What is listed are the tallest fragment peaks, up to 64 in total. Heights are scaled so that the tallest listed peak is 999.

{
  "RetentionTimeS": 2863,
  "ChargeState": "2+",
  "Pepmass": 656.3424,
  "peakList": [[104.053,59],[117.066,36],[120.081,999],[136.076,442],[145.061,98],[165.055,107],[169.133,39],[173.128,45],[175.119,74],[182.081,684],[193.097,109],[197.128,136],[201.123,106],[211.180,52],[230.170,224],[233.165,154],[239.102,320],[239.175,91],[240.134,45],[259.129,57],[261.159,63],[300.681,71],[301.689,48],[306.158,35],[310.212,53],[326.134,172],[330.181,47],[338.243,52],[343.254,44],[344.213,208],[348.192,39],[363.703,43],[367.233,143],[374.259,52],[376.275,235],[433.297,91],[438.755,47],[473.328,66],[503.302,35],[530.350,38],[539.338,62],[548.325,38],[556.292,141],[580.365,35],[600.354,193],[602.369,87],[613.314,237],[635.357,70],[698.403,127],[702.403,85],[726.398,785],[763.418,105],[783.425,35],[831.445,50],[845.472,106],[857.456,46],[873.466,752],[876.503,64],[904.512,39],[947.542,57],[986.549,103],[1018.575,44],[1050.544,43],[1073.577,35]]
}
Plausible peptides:
#1 [TMT6plex]-NPDGLFISGY - 0.99
Theoretical neutral mass: 1310.6710 Da | Explained intensity: 67% | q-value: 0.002 | Cleavage: one end was not made by the enzyme | Order not shown by the fragments: P2-D3
Fragment assignments:
- y1+, 182.081
- y2+, 239.102
- y3+, 326.134
- b1+, 344.213
- b3+, 556.292
- b4+, 613.314
- b5+, 726.398
- b6+, 873.466
- b7+, 986.549
- b8+, 1073.577
- a5+, 698.403
- a6+, 845.472
- SG-CO internal, 117.066
- SG internal, 145.061
- IS-CO internal, 173.128
- IS internal, 201.123
- LF-CO internal, 233.165
- LF internal, 261.159
- FIS-H2O internal, 330.181
- FIS internal, 348.192
- F immonium, 120.081
- Y immonium, 136.076
- cleaved tag, 230.170

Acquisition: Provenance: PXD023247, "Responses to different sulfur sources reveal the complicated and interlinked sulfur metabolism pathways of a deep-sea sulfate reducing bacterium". Species: Oceanidesulfovibrio marinus. The sample: run type: fraction series; strain: CS1; material: cells. Digestion was done with trypsin. Precursors were fragmented using HCD; instrument: Q Exactive Plus.